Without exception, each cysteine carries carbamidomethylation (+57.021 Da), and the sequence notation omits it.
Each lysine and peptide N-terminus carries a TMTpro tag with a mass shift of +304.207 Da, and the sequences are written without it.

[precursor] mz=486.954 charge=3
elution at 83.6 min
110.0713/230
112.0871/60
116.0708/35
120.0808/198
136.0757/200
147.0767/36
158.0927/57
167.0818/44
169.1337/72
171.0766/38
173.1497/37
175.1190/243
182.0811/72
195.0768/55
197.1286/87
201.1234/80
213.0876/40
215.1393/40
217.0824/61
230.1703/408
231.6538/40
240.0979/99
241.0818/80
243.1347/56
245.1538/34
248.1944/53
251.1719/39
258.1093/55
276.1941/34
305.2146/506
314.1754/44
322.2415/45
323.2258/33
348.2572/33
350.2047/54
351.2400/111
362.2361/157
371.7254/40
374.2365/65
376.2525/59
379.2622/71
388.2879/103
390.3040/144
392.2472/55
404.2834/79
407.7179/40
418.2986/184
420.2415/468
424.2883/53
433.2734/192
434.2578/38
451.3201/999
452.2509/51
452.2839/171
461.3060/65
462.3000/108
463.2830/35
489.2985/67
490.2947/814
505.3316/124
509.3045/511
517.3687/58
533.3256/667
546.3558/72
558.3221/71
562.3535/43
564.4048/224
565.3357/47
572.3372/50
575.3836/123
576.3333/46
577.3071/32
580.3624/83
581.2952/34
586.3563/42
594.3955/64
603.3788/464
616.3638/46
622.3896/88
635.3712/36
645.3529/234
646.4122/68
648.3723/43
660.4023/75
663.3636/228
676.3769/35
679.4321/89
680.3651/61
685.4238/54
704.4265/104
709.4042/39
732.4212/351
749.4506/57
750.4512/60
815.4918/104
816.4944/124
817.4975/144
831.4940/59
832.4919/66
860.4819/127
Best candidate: FGIQEEK
Conf.: 0.98
Also possible: none found
PTMs: only the fixed ones
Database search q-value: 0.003
Neutral mass: 1457.840 Da
Order taken from the database: none
Fragment assignments:
451.32 y(1)
580.36 y(2)
709.40 y(3)
452.28 b(1)
509.30 b(2)
622.39 b(3)
750.45 b(4)
562.35 y(2)-H2O
424.29 a(1)
594.40 a(3)
120.08 Imm-F
305.21 whole tag

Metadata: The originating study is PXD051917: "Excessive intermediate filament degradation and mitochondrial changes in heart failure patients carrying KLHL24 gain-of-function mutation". The biological material was derived from Homo sapiens. Proteins were proteolysed with trypsin. The mass spectrometer used was Orbitrap Exploris 480, with HCD as the fragmentation method.